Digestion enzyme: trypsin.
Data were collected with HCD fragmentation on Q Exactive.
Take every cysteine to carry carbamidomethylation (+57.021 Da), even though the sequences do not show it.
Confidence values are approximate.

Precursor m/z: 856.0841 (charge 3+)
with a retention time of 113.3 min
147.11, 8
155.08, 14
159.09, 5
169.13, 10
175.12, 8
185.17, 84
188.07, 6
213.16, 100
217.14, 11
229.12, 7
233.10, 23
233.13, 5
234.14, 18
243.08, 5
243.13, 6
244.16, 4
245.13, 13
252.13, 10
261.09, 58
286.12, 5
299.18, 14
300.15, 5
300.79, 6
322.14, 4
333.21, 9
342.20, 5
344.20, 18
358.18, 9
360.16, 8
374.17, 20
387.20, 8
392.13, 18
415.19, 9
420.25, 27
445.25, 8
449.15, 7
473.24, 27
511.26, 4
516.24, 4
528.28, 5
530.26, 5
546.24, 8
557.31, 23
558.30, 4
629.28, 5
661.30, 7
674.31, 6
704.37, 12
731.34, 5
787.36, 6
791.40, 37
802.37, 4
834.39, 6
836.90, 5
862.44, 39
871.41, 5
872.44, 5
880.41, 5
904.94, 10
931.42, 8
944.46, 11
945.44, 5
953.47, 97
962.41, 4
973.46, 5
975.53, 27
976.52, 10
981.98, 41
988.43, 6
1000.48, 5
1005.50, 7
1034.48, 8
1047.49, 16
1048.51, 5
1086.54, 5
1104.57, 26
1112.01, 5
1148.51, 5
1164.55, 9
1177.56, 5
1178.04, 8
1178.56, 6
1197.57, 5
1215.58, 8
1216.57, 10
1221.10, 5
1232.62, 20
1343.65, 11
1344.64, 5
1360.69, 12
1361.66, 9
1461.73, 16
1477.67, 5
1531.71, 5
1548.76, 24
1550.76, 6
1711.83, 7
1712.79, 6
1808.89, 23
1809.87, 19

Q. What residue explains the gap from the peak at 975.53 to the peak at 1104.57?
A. gap=129.04; residue=glutamate (E); residue mass=129.04

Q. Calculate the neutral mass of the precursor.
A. That works out to 2565.230 Da: (m/z − 1.00728) × 3.

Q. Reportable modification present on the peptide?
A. Negative.

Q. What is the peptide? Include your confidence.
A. VLMEMGPPYSTQQELASFHSVSK - very high, 99%

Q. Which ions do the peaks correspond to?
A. b2+ at 213.16 | y17++ at 953.47 | a2+ at 185.17 | internal ME at 261.09 | y18++ at 981.98 | y8+ at 862.44 | y7+ at 791.40 | b4+ at 473.24 | y9+ at 975.53 | y4+ at 420.25 | y10+ at 1104.57 | y14+ at 1548.76 | y16+ at 1808.89 | y5+ at 557.31 | internal ME-CO at 233.10 | internal LME at 374.17 | y11+ at 1232.62 | b3+ at 344.20 | y2+ at 234.14 | internal MEM at 392.13 | y13+ at 1461.73 | y19++ at 1047.49 | internal GP at 155.08 | internal LM at 245.13 | y6+ at 704.37 | y12+ at 1360.69 | internal LM-CO at 217.14 | y17-H2O++ at 944.46 | y12-NH3+ at 1343.65 | y16++ at 904.94 | internal GPP at 252.13 | internal GPPY at 415.19 | y3+ at 333.21 | internal PPY at 358.18 | y1+ at 147.11 | a4+ at 445.25 | y7-H2O++ at 387.20 | internal MEMG at 449.15 | y15+ at 1711.83 | b6+ at 661.30 | internal EL at 243.13 | internal PPYSTQ at 674.31 | internal MGP at 286.12 | y18-NH3++ at 973.46 | internal ME-H2O at 243.08

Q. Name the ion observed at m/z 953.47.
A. The signal at m/z 953.47 corresponds to y17++, namely the last 17 residues (PPYSTQQELASFHSVSK), charge 2+.

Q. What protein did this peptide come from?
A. Alanine aminotransferase 1 (Gpt, P25409), residues 292 to 314.

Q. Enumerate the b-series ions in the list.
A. b2, b3, b4 and b6.

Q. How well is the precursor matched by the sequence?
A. A theoretical m/z of 856.0821 puts the error at +2.4 ppm.